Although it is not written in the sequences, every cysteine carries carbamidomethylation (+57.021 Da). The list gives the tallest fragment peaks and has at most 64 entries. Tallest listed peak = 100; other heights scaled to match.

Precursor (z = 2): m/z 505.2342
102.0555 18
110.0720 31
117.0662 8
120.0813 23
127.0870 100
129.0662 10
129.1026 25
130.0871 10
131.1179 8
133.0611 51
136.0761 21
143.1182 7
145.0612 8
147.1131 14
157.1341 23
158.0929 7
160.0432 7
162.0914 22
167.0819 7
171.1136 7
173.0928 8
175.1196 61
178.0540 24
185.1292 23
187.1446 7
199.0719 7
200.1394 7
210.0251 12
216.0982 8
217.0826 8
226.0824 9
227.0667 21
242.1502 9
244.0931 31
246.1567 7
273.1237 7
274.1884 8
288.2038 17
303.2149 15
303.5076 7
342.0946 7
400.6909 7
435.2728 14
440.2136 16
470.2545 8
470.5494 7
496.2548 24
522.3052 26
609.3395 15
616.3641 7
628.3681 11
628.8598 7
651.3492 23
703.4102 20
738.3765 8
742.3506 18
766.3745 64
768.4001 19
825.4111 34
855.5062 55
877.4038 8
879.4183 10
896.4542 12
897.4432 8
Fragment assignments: y1 +R (175.1196); y2 +I (288.2038); y3 +F (435.2728); y4 +S (522.3052); y5 +E (651.3492); y6 +D (766.3745); b2 +DQ (244.0931); y1-17 (158.0929); y7-17 (877.4038); b2-18 (226.0824); b2-17 (227.0667); b3-17 (342.0946); a2 (216.0982); imm E (102.0555); imm F (120.0813)
Peptide call: DQDESFIR
ID confidence: near certain
Modifications: none | Formula: C42H64N12O17 | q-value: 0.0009 | From protein: ATP-binding cassette domain-containing protein (KB449_04080, A0ABT6TBA8) | Position in protein: 412-419 | Precursor neutral mass: 1008.454 Da

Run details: The sample is from Cohnella sp. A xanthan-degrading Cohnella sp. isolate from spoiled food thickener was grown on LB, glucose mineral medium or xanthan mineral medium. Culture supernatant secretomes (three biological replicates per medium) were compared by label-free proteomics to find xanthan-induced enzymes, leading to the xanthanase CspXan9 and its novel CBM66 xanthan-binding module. Protease: trypsin. Peptides were fragmented with HCD and the spectra were recorded on Q Exactive HF.